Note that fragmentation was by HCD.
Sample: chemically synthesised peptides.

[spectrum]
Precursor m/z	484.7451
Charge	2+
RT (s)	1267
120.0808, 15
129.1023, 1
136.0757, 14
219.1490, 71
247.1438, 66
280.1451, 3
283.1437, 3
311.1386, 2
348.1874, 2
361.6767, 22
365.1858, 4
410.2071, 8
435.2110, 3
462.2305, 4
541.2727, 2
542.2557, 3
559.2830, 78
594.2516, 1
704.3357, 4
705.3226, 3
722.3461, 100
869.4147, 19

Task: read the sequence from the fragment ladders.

In neutral form, the 2+ precursor at m/z 484.7451 has a mass of 967.476 Da.

Take water plus a proton (19.018) as the start and read the y series from the C-terminus:
y 348.1874: +329.1696 = a stretch of undetermined residues
y 462.2305: +114.0431 = N
y 559.2830: +97.0525 = P
y 722.3461: +163.0631 = Y
y 869.4147: +147.0686 = F
Remaining mass between the last y ion and MH+: 99.07 = V

b fragments, read from the N-terminus, starting with one proton (1.007):
b2 247.1438: +246.1365 = a gap that may be F + V (this step gives no order)
b3 410.2071: +163.0633 = Y

What the steps support is VFYPN[gap 329.1696]; they leave the rest open.

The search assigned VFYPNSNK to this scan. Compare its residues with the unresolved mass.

Gap 329.1696 -> SNK (329.170)
Total: 967.476 Da calculated, 967.476 Da from the precursor.

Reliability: 0.99
Peak identities: y3 at 348.19, y4 at 462.23, y5 at 559.28, y5 2+ at 280.15, y6 at 722.35, y6 2+ at 361.68, y7 at 869.41, y7 2+ at 435.21, b2 at 247.14, b3 at 410.21, y1-H2O at 129.10, y5-H2O at 541.27, y5-NH3 at 542.26, y6-H2O at 704.34, y6-NH3 at 705.32, a2 at 219.15, int(FY-CO) at 283.14, int(FY) at 311.14, immonium F at 120.08, immonium Y at 136.08